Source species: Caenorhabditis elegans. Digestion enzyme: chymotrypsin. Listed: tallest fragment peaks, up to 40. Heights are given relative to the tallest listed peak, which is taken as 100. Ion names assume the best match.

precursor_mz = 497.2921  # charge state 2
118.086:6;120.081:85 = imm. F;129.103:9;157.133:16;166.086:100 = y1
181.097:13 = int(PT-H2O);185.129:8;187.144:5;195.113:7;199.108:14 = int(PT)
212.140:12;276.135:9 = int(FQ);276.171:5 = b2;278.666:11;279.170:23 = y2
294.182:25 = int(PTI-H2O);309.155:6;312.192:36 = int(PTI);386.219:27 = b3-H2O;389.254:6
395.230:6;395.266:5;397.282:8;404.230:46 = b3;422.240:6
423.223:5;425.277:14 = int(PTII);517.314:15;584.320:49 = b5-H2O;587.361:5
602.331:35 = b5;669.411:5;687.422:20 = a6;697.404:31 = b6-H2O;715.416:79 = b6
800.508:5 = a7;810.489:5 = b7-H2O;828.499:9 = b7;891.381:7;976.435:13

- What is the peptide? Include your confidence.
  KFQPTIIF
Est. probability: 99%

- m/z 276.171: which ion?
  m/z 276.171 represents b2, namely the first 2 residues (KF), charge 1+.

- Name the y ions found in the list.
  y1 and y2.

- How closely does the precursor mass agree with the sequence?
  The theoretical m/z is 497.2920, which gives an error of +0.1 ppm.

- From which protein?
  Mitochondrial sorting homolog (mspn-1, P54815), residues 174 to 181.